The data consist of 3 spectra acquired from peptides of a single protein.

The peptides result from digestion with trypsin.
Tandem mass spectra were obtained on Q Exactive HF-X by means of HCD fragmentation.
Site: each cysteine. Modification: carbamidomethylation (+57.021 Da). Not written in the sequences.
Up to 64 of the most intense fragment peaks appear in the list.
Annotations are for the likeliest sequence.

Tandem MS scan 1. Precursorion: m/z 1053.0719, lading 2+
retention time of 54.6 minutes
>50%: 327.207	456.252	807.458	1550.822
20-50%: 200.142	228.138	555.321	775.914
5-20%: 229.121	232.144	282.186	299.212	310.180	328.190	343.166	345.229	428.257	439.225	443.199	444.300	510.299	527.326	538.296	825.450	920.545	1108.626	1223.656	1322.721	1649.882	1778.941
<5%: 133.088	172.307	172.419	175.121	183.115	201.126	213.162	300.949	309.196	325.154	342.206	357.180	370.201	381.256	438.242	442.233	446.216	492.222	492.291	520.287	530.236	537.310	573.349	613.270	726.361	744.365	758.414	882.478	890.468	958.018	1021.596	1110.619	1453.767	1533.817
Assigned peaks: {"y1 +R": 175.12, "y2 +G": 232.14, "y3 +I": 345.23, "y4 +V": 444.30, "y5 +E": 573.35, "y7 +PH": 807.46, "y8 +I": 920.55, "y9 +T": 1021.60, "y10 +S": 1108.63, "y11 +D": 1223.66, "y12 +V": 1322.72, "y13 +M": 1453.77, "y14 +P": 1550.82, "y14++": 775.91, "y15 +V": 1649.88, "y15++": 825.45, "y16 +E": 1778.94, "b2 +NL": 228.14, "b3 +V": 327.21, "b4 +E": 456.25, "b5 +V": 555.32, "b3-H2O": 309.20, "b3-NH3": 310.18, "b4-H2O": 438.24, "b4-NH3": 439.23, "b5-H2O": 537.31, "b5-NH3": 538.30, "a2": 200.14, "a3": 299.21, "a4": 428.26, "a5": 527.33, "internal VE-CO": 201.13, "internal LV": 213.16, "internal VE": 229.12, "internal VEV": 328.19, "internal LVE": 342.21, "internal PMVD": 443.20, "internal PMVDS": 530.24}
Best match: NLVEVPMVDSTIPHEVIGR
Estimated probability: 99%
Could also be: -

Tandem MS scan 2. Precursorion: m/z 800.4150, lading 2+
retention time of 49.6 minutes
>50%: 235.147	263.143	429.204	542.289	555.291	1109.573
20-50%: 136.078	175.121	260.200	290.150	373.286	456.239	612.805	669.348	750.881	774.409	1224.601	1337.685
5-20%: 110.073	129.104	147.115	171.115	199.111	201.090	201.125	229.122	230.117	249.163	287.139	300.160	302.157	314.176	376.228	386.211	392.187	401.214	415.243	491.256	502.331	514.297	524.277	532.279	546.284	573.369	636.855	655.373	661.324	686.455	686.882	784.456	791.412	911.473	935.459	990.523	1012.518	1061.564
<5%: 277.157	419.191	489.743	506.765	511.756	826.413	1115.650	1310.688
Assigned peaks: {"y1 +R": 175.12, "y2 +D": 290.15, "y3 +E": 419.19, "y4 +L": 532.28, "y5 +E": 661.32, "y6 +L": 774.41, "y7 +H": 911.47, "y7++": 456.24, "y8 +T": 1012.52, "y8++": 506.77, "y9 +P": 1109.57, "y9++": 555.29, "y10 +D": 1224.60, "y10++": 612.81, "y11 +I": 1337.69, "y11++": 669.35, "y12++ +Y": 750.88, "b2 +VY": 263.14, "b3 +I": 376.23, "b4 +D": 491.26, "b7 +PTH": 826.41, "b11": 1310.69, "y9-H2O++": 546.28, "a2": 235.15, "prec-H2O++": 791.41, "internal PT-CO": 171.12, "internal PT": 199.11, "internal ID-CO": 201.13, "internal ID": 229.12, "internal YI-CO": 249.16, "internal YI": 277.16, "internal YID": 392.19, "imm(H)": 110.07, "imm(Y)": 136.08}
Best match: VYIDPTHLELEDR
Estimated probability: 99%
Could also be: -

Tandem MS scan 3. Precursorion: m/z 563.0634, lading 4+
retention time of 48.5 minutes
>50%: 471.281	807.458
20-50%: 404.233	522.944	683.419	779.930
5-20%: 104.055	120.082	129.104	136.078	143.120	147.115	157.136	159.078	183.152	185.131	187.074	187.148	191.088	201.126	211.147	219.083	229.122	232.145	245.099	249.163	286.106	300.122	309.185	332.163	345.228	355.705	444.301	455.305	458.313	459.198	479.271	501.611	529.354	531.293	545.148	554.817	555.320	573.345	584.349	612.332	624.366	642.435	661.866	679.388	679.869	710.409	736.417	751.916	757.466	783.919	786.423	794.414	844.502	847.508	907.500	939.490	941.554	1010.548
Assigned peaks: {"y2 +GR": 232.15, "y3 +I": 345.23, "y4 +V": 444.30, "y5 +E": 573.35, "y6 +H": 710.41, "y6++": 355.71, "y7 +P": 807.46, "y7++": 404.23, "y10++ +STI": 554.82, "y11++ +D": 612.33, "y12++ +V": 661.87, "y14++ +PM(ox)": 783.92, "y14+++": 522.94, "b4": 455.31, "b5 +E": 584.35, "b6 +V": 683.42, "y14-CH4SO++": 751.92, "internal PM(ox)VD": 459.20, "internal HEVI": 479.27, "imm(M)": 104.06, "y10++ M+1": 555.32}
Best match: KNLVEVPM(ox)VDSTIPHEVIGR
Estimated probability: 99%
Could also be: -

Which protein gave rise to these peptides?
Small ribosomal subunit protein uS5 (rpsE, A0A2R7ZUI9, Carnobacterium divergens).

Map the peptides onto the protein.
VYIDPTHLELEDR (2-14), KNLVEVPMVDSTIPHEVIGR (69-88), NLVEVPMVDSTIPHEVIGR (70-88).

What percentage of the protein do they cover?
33 of 166 residues; coverage 20%.